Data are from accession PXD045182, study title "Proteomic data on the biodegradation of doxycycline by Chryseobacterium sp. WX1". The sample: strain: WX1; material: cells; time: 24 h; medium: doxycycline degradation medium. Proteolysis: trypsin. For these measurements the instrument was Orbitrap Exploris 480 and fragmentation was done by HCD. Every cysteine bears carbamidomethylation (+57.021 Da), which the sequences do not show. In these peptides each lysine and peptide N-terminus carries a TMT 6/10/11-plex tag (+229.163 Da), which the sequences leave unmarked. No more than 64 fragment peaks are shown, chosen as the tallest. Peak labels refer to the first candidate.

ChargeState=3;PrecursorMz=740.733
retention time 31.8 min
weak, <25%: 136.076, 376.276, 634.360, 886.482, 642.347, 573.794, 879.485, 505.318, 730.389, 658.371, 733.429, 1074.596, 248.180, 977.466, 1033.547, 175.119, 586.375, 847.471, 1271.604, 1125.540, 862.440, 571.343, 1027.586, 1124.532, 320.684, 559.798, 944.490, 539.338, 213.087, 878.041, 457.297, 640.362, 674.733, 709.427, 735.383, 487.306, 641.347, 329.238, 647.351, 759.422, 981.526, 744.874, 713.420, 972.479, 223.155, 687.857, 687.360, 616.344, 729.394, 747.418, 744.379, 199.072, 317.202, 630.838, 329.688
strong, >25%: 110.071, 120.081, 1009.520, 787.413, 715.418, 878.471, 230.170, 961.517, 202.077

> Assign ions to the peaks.
376.276,y1 +K
505.318,y2 +E
634.360,y3 +E
733.429,y4 +V
847.471,y5 +N
961.517,y6 +N
1074.596,y7 +I
317.202,b1 +S
487.306,b3 +IG
586.375,b4 +V
715.418,b5 +E
1009.520,b7 +YM
573.794,b8²⁺ +H
687.360,b10²⁺ +IN
744.379,b11²⁺ +N
616.344,y3-H2O
944.490,y6-NH3
744.874,y10-NH3²⁺
981.526,a7
110.071,imm(H)
136.076,imm(Y)
230.170,intact tag
687.857,b10²⁺ M+1

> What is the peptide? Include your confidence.
SIGVEYMHINNVEEK
Confidence: probable
Other possibilities: none

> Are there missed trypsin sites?
Zero missed sites.

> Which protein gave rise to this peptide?
oxoglutarate dehydrogenase (succinyl-transferring) (EU348_07545, A0A411DKZ5, Chryseobacterium indologenes), residues 163 to 177 (shared; other genes: 4).